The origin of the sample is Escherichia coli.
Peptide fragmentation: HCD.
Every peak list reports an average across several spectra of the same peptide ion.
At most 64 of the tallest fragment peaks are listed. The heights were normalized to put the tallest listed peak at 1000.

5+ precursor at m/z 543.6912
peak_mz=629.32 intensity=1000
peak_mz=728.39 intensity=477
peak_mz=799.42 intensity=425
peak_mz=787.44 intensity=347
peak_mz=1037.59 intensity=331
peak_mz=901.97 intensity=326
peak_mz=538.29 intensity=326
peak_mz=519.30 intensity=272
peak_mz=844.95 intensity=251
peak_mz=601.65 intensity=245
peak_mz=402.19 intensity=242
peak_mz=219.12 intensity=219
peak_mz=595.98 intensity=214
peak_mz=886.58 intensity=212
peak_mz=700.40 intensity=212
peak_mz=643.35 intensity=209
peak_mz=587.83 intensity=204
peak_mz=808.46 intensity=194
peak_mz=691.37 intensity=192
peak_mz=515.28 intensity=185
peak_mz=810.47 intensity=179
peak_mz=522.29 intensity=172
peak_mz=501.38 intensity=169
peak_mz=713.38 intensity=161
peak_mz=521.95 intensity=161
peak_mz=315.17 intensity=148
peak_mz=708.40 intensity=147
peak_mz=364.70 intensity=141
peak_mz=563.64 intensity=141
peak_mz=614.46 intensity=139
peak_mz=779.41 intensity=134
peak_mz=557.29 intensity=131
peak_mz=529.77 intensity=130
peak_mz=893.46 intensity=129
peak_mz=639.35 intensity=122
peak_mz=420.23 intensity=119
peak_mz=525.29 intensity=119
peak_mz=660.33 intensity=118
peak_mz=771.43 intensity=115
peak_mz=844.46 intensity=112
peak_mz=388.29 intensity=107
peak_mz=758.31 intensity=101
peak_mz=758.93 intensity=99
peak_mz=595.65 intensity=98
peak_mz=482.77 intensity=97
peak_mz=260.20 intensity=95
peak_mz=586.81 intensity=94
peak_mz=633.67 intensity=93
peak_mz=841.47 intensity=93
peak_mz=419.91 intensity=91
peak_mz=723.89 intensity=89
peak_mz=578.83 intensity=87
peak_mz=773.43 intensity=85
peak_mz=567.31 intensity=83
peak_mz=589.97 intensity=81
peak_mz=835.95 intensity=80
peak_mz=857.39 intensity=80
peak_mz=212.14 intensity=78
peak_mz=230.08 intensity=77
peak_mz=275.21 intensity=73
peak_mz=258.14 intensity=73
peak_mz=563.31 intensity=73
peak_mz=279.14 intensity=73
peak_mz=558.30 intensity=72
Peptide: RNMINVALNN[+0.9840]GTLQHPVKGVHTGSR 85% or RNMINVALN[+0.9840]NGTLQHPVKGVHTGSR 15%
The fragments leave the site open.
Modifications: deamidation on N10
Formula: C114H192N40O35S
Monoisotopic mass: 2713.4194 Da
Share of listed intensity explained: 61%
Backbone bonds with an ion: 15 of 24
From protein: Small ribosomal subunit protein uS5 (rpsE, P0A7W1)
Residues: 69-93
Protein's organism: Escherichia coli
Annotated peaks, assuming the first:
peak_mz=629.32 intensity=1000 annotation=b5
peak_mz=728.39 intensity=477 annotation=b6
peak_mz=799.42 intensity=425 annotation=b7
peak_mz=787.44 intensity=347 annotation=y15 2+
peak_mz=1037.59 intensity=331 annotation=y10
peak_mz=901.97 intensity=326 annotation=y17 2+
peak_mz=538.29 intensity=326 annotation=unknown
peak_mz=519.30 intensity=272 annotation=y10 2+
peak_mz=844.95 intensity=251 annotation=y16 2+
peak_mz=601.65 intensity=245 annotation=y17 3+
peak_mz=402.19 intensity=242 annotation=b3
peak_mz=219.12 intensity=219 annotation=unknown
peak_mz=595.98 intensity=214 annotation=unknown
peak_mz=886.58 intensity=212 annotation=unknown
peak_mz=700.40 intensity=212 annotation=a6
peak_mz=643.35 intensity=209 annotation=y12-NH3 2+
peak_mz=587.83 intensity=204 annotation=y11 2+
peak_mz=808.46 intensity=194 annotation=unknown
peak_mz=691.37 intensity=192 annotation=unknown
peak_mz=515.28 intensity=185 annotation=b4
peak_mz=810.47 intensity=179 annotation=unknown
peak_mz=522.29 intensity=172 annotation=unknown
peak_mz=501.38 intensity=169 annotation=unknown
peak_mz=713.38 intensity=161 annotation=y7
peak_mz=521.95 intensity=161 annotation=unknown
peak_mz=315.17 intensity=148 annotation=b5 2+
peak_mz=708.40 intensity=147 annotation=y13 2+
peak_mz=364.70 intensity=141 annotation=b6 2+
peak_mz=563.64 intensity=141 annotation=y16 3+
peak_mz=614.46 intensity=139 annotation=unknown
peak_mz=779.41 intensity=134 annotation=unknown
peak_mz=557.29 intensity=131 annotation=y5
peak_mz=529.77 intensity=130 annotation=unknown
peak_mz=893.46 intensity=129 annotation=y17-NH3 2+
peak_mz=639.35 intensity=122 annotation=y18 3+
peak_mz=420.23 intensity=119 annotation=unknown
peak_mz=525.29 intensity=119 annotation=y15 3+
peak_mz=660.33 intensity=118 annotation=unknown
peak_mz=771.43 intensity=115 annotation=a7
peak_mz=844.46 intensity=112 annotation=unknown
peak_mz=388.29 intensity=107 annotation=unknown
peak_mz=758.31 intensity=101 annotation=unknown
peak_mz=758.93 intensity=99 annotation=y14 2+
peak_mz=595.65 intensity=98 annotation=unknown
peak_mz=482.77 intensity=97 annotation=unknown
peak_mz=260.20 intensity=95 annotation=unknown
peak_mz=586.81 intensity=94 annotation=unknown
peak_mz=633.67 intensity=93 annotation=unknown
peak_mz=841.47 intensity=93 annotation=y8
peak_mz=419.91 intensity=91 annotation=unknown
peak_mz=723.89 intensity=89 annotation=unknown
peak_mz=578.83 intensity=87 annotation=unknown
peak_mz=773.43 intensity=85 annotation=unknown
peak_mz=567.31 intensity=83 annotation=unknown
peak_mz=589.97 intensity=81 annotation=unknown
peak_mz=835.95 intensity=80 annotation=y16-H2O 2+
peak_mz=857.39 intensity=80 annotation=unknown
peak_mz=212.14 intensity=78 annotation=unknown
peak_mz=230.08 intensity=77 annotation=int(NN[+0.9840])
peak_mz=275.21 intensity=73 annotation=unknown
peak_mz=258.14 intensity=73 annotation=b4 2+
peak_mz=563.31 intensity=73 annotation=unknown
peak_mz=279.14 intensity=73 annotation=y5 2+
peak_mz=558.30 intensity=72 annotation=y5 M+1